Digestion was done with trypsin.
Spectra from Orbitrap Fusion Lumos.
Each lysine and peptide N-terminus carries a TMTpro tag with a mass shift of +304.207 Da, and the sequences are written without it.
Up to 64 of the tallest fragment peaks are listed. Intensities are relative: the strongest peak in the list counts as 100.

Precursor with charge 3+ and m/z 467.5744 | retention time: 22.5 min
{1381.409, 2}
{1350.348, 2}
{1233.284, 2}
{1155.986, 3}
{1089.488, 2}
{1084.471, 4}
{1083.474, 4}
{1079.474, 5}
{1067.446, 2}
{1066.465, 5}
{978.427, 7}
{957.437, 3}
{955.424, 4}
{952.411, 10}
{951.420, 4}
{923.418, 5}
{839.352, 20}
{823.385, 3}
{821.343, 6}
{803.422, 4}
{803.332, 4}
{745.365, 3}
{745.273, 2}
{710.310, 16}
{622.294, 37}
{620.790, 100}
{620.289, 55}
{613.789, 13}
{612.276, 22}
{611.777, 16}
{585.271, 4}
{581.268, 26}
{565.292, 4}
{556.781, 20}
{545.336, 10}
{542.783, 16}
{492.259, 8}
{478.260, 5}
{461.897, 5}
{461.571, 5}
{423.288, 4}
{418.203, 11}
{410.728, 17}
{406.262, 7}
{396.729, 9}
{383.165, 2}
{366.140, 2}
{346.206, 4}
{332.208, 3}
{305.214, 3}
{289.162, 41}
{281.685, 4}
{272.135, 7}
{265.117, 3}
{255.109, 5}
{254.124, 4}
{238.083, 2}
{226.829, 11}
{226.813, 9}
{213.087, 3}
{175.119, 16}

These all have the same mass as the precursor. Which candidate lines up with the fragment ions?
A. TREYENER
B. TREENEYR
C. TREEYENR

TREEYENR (C). b and y ions matched in the spectrum: 8 for A, 8 for B and 12 for C.

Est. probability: 0.99
Peak identities: y1 = 175.119, y2-NH3 = 272.135, b2²⁺ = 281.685, y2 = 289.162, intact tag = 305.214, b3²⁺ = 346.206, b1 = 406.262, b4²⁺ = 410.728, y3 = 418.203, precursor-H2O³⁺ = 461.571, precursor-NH3³⁺ = 461.897, b5²⁺ = 492.259, b2-NH3 = 545.336, b6²⁺ = 556.781, y4 = 581.268, y5 = 710.310, b4-NH3 = 803.422, y6-H2O = 821.343, y6 = 839.352, y7-NH3 = 978.427